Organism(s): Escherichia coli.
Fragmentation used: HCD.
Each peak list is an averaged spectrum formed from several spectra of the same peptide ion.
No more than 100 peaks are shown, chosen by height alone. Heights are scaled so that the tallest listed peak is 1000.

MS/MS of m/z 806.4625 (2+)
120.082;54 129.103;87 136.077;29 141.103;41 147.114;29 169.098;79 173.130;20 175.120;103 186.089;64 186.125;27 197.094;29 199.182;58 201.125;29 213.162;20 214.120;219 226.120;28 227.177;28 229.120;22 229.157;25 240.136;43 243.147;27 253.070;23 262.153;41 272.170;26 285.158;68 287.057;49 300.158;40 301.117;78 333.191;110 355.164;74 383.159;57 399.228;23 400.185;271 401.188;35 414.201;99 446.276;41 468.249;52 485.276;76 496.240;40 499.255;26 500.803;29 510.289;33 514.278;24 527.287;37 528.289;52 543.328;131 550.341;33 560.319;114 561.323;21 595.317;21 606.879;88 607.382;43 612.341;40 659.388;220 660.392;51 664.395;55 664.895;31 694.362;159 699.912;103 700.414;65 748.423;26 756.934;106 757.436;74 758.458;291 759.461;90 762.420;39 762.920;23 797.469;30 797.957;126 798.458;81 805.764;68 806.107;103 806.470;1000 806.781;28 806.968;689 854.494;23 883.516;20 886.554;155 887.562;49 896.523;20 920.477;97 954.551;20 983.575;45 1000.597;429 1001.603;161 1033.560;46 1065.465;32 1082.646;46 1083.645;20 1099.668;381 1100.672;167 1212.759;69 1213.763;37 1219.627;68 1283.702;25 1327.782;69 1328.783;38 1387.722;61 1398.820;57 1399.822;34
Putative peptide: VNADIVNKVVNLASR - confident
Modifications: none; Share of listed intensity explained: 77%; Bond coverage: 14 of 14; From protein: Methionine--tRNA ligase (metG, P00959); Position in protein: 382-396; Taxon: Escherichia coli; Residues the ladder does not order: none
Matched peaks:
175.12  y1
262.15  y2
333.19  y3
446.28  y4
560.32  y5
659.39  y6
758.46  y7
886.55  y8
1000.60  y9
500.80  y9++
1099.67  y10
550.34  y10++
1212.76  y11
606.88  y11++
1327.78  y12
664.40  y12++
1398.82  y13
699.91  y13++
756.93  y14++
214.12  b2
285.16  b3
400.19  b4
612.34  b6
983.58  y9-NH3
1082.65  y10-NH3
748.42  y14-NH3++
197.09  b2-NH3
383.16  b4-NH3
496.24  b5-NH3
595.32  b6-NH3
186.13  a2
797.47  prec-H2O++
797.96  prec-NH3++
806.47  prec++
186.09  int NA
201.13  int DI-CO
213.16  int IV
229.12  int DI
243.15  int NK
300.16  int ADI
301.12  int NAD
399.23  int ADIV
414.20  int NADI
401.19  b4 isotope
561.32  y5 isotope
607.38  y11++ isotope
660.39  y6 isotope
664.90  y12++ isotope
700.41  y13++ isotope
757.44  y14++ isotope
759.46  y7 isotope
798.46  prec-NH3++ isotope
806.97  prec++ isotope
887.56  y8 isotope
1001.60  y9 isotope
1083.65  y10-NH3 isotope
1100.67  y10 isotope
1213.76  y11 isotope
1328.78  y12 isotope
1399.82  y13 isotope